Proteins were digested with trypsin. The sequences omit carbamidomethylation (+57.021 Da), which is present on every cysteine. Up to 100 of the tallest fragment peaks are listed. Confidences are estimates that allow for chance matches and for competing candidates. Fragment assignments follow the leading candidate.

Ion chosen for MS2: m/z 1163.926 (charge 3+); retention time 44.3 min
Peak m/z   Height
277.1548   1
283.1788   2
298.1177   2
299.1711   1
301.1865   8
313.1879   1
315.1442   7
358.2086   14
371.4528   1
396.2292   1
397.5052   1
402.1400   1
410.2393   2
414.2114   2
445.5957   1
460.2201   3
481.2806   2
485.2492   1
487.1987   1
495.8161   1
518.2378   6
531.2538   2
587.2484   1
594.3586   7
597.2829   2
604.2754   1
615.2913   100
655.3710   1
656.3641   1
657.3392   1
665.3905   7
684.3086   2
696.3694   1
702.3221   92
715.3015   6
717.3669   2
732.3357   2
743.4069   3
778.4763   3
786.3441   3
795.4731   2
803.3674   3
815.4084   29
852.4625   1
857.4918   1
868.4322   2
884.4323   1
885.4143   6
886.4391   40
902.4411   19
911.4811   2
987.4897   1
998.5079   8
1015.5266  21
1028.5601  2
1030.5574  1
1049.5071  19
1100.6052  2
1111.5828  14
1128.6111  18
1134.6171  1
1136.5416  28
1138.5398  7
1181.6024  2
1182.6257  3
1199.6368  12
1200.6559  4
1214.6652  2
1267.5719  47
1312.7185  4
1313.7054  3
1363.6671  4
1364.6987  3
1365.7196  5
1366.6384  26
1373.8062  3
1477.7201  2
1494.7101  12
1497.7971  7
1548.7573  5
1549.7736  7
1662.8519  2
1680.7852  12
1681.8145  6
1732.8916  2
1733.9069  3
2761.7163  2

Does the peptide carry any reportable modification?
Negative.

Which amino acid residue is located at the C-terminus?
The residue is lysine (K).

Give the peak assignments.
301.1865: y3+ +PGK, 358.2086: y4+ +G, 518.2378: y5+ +C, 615.2913: y6+ +P, 702.3221: y7+ +S, 815.4084: y8+ +I, 886.4391: y9+ +A, 1049.5071: y10+ +Y, 1136.5416: y11+ +S, 1267.5719: y12+ +M, 1366.6384: y13+ +V, 1494.7101: y14+ +Q, 1680.7852: y15+ +W, 1181.6024: y23++, 604.2754: b6+, 732.3357: b7+ +Q, 803.3674: b8+ +A, 902.4411: b9+ +V, 1015.5266: b10+ +L, 1128.6111: b11+ +L, 1199.6368: b12+ +A, 1312.7185: b13+ +L, 1497.7971: b15+ +NA, 283.1788: y3-H2O+, 684.3086: y7-H2O+, 868.4322: y9-H2O+, 587.2484: b6-NH3+, 715.3015: b7-NH3+, 786.3441: b8-NH3+, 884.4323: b9-H2O+, 885.4143: b9-NH3+, 998.5079: b10-NH3+, 1111.5828: b11-NH3+, 1182.6257: b12-NH3+, 1100.6052: a11+, 299.1711: internal-QAV, 313.1879: internal-AAGL, 315.1442: internal-WQ, 414.2114: internal-WQV, 460.2201: internal-PAYQ, 485.2492: internal-GLWQ, 531.2538: internal-PAYQA

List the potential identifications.
ANSPAYQAVLLALNAAAGLWQVMSYAISPCGPGK (0.99)

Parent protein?
Outer membrane protein (F7218_02295, A0A7K1NZ56, Helicobacter pylori), residues 98 to 131.